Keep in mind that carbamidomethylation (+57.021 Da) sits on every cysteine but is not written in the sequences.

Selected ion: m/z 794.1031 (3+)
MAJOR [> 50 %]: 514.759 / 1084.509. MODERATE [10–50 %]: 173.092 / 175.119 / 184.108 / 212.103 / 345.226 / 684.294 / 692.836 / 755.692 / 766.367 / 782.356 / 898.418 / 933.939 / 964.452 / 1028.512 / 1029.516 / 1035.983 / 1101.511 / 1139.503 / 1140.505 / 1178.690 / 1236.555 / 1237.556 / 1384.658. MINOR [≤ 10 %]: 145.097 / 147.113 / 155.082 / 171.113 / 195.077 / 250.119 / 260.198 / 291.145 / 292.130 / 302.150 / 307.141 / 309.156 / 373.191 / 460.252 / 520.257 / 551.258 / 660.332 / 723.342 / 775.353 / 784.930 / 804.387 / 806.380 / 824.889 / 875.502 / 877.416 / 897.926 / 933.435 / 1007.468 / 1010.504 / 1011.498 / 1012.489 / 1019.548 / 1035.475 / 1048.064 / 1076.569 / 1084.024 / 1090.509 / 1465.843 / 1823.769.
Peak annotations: [(147.113, "y1"), (260.198, "y2"), (1178.690, "y11"), (1465.843, "y14"), (1019.548, "y20^2"), (1048.064, "y21^2"), (173.092, "b2"), (155.082, "b2-18"), (898.418, "b10-17"), (145.097, "a2")]
What it could be:
#1 TAIGSFN[Ammonia-loss]GALSTVPVHNLGTTVIK (prob. 35%)
#2 anything else (prob. 65%)

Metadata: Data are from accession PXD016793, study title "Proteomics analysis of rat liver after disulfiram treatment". The material is from Rattus norvegicus. Conditions of this sample: strain: Sprague-Dawley; material: liver; treatment: disulfiram; dose: 100 mg/kg body weight; medium: standard diet; time: 12 weeks. The digesting enzyme was trypsin. Measured on Q Exactive (HCD).